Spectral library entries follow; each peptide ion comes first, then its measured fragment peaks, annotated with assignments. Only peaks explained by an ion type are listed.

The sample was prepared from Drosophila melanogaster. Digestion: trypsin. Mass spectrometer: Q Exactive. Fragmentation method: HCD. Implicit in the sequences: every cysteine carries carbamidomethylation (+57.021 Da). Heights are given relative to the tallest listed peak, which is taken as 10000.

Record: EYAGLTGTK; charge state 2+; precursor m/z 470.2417
102.055=1372 "a1" / 129.066=1057 "internal AG" / 129.102=3660 "y1-H2O" / 130.086=2062 "y1-NH3"
136.075=10000 "imm. Y" / 143.118=1192 "internal GL-CO" / 147.112=3696 "y1" / 171.112=603 "internal GL"
248.160=1874 "y2" / 260.124=596 "internal TGT" / 265.117=4673 "a2" / 275.102=759 "b2-H2O"
287.173=643 "y3-H2O" / 305.181=3677 "y3" / 346.137=1382 "b3-H2O" / 388.217=1027 "y4-H2O"
406.228=4128 "y4" / 519.316=933 "y5" / 576.333=3809 "y6" / 647.372=2593 "y7"
ID confidence: high

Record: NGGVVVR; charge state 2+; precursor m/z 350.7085
112.087=1390 "imm. R-NH3" / 158.092=2317 "y1-NH3" / 172.072=1726 "b2" / 175.119=10000 "y1"
229.093=1359 "b3" / 257.160=1351 "y2-NH3" / 274.188=3186 "y2" / 373.260=4895 "y3"
472.327=2006 "y4" / 529.345=1257 "y5" / 586.371=1395 "y6"
ID confidence: high

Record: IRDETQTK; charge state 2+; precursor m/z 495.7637
101.071=1380 "imm. Q" / 102.055=1056 "imm. E" / 112.087=983 "imm. R-NH3" / 129.102=10000 "y1-H2O"
130.086=5872 "y1-NH3" / 147.113=7235 "y1" / 248.160=1631 "y2" / 253.164=1518 "b2-NH3"
514.263=2232 "b4" / 597.299=1844 "b5-H2O" / 615.310=2386 "b5" / 715.375=2047 "a6"
743.370=2327 "b6"
ID confidence: high